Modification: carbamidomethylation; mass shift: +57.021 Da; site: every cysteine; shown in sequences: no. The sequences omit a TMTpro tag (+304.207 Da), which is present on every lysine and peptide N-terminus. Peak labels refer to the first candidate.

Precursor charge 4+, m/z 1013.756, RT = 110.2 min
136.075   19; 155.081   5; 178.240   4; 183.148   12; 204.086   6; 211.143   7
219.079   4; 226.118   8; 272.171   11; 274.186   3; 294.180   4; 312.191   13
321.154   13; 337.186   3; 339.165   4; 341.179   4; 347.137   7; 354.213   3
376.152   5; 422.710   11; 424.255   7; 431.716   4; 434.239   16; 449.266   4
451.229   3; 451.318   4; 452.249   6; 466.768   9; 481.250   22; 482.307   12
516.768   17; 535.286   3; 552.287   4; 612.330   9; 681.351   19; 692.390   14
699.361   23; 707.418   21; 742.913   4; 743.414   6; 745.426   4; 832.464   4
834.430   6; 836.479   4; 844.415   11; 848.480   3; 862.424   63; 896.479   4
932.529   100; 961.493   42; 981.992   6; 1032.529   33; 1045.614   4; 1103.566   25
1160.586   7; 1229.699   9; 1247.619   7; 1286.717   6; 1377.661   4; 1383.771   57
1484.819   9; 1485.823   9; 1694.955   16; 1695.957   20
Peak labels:
y2: 272.171
y4: 482.307
y6: 707.418
y6++: 354.213
y9: 932.529
y9++: 466.768
y10: 1045.614
y12: 1229.699
y13: 1286.717
y14: 1383.771
y14++: 692.390
y15: 1484.819
y15++: 742.913
y17: 1694.955
b2: 449.266
b3: 612.330
b4: 699.361
b5: 862.424
b6: 961.493
b7: 1032.529
b8: 1103.566
b9: 1160.586
b10: 1247.619
b4-H2O: 681.351
b5-H2O: 844.415
a5: 834.430
int. PG: 155.081
int. PI-CO: 183.148
int. PI: 211.143
int. M[Oxidation]A: 219.079
int. QP: 226.118
int. PIT-H2O: 294.180
int. PIT: 312.191
int. PGPS: 339.165
int. M[Oxidation]AQ: 347.137
int. DLM[Oxidation]: 376.152
int. PGAPQ: 451.229
int. PGPSI: 452.249
imm(Y): 136.075
y15++ M+1: 743.414
y15 M+1: 1485.823
y17 M+1: 1695.957
Possible sequences: {"GSYSYVAAGSSGNDYDLM[Oxidation]AQPITPGPSIPGAPQPIPR": "99%"}
Bonds covered: 19 of 36
Source protein: Lysine-specific histone demethylase 1A (KDM1A, O60341)
Organism: Homo sapiens
Measured neutral mass: 4050.995 Da

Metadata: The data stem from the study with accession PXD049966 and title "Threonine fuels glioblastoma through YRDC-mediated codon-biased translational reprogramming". Sample source (organism): Homo sapiens. Sample conditions: strain: GSC456; material: glioblastoma stem cells; health: glioblastoma; fraction: 04. Proteolytic enzyme: trypsin. The spectra come from Orbitrap Fusion Lumos, and fragmentation was by HCD.